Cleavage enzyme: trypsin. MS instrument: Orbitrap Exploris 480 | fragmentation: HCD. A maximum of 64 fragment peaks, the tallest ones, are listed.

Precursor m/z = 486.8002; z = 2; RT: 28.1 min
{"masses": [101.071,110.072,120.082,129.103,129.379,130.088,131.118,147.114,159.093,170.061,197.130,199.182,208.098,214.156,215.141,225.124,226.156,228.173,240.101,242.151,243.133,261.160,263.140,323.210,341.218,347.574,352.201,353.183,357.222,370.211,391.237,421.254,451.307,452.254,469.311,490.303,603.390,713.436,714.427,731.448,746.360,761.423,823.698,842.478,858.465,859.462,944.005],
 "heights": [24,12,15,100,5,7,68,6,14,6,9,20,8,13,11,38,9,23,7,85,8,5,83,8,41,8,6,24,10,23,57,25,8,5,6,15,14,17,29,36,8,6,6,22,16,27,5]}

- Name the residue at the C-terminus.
  Phenylalanine, i.e. F.

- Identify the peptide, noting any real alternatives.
  LQQLVKPF
Probability correct: 99%
Also possible: none

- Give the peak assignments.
  242.151  b2
263.140  y2
391.237  y3
341.218  internal QLV
225.124  b2-NH3
731.448  y6
714.427  y6-NH3
353.183  b3-NH3
101.071  imm Q
228.173  internal VK
370.211  b3
842.478  y7-NH3
120.082  imm F
490.303  y4
603.390  y5
214.156  a2
226.156  internal KP
352.201  b3-H2O

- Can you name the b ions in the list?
  b2 and b3.

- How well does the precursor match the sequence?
  From the calculated m/z, 486.7975, an error of +5.6 ppm follows.

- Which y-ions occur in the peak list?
  y2, y3, y4, y5 and y6.